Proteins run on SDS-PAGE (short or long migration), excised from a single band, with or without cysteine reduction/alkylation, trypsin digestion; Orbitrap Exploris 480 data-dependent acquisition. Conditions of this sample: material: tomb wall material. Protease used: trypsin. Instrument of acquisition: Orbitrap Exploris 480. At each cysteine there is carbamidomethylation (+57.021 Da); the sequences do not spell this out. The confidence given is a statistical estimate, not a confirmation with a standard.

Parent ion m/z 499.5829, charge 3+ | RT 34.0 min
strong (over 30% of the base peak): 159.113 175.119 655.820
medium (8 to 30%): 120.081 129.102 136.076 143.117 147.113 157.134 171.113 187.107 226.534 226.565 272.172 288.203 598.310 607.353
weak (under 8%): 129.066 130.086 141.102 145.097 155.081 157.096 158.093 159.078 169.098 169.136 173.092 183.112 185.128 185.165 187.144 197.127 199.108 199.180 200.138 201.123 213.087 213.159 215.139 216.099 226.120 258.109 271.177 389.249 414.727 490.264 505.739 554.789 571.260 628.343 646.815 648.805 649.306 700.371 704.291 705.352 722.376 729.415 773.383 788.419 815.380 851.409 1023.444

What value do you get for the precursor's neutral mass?
1495.727 Da, i.e. (m/z − 1.00728) × 3.

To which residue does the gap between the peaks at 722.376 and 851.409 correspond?
They sit 129.033 apart, and that matches glutamate (E) (residue mass 129.043).

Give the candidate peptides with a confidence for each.
SVDSTREDFATIR
Est. probability: 0.99
Alternatives: none close

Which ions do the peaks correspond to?
mz,ion
175.12,y1
288.20,y2
389.25,y3
607.35,y5
722.38,y6
851.41,y7
554.79,y9++
598.31,y10++
655.82,y11++
705.35,y12++
187.11,b2
158.09,y1-NH3
271.18,y2-NH3
646.82,y11-H2O++
169.10,b2-H2O
159.11,a2
145.10,internal-AT-CO
155.08,internal-AT-H2O
173.09,internal-AT
187.14,internal-TI-CO
197.13,internal-TI-H2O
215.14,internal-TI
120.08,F immonium

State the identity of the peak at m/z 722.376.
The ion observed at m/z 722.376 is y6. It represents the last 6 residues (DFATIR), charge 1+.

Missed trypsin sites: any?
Yes, 1: after R6.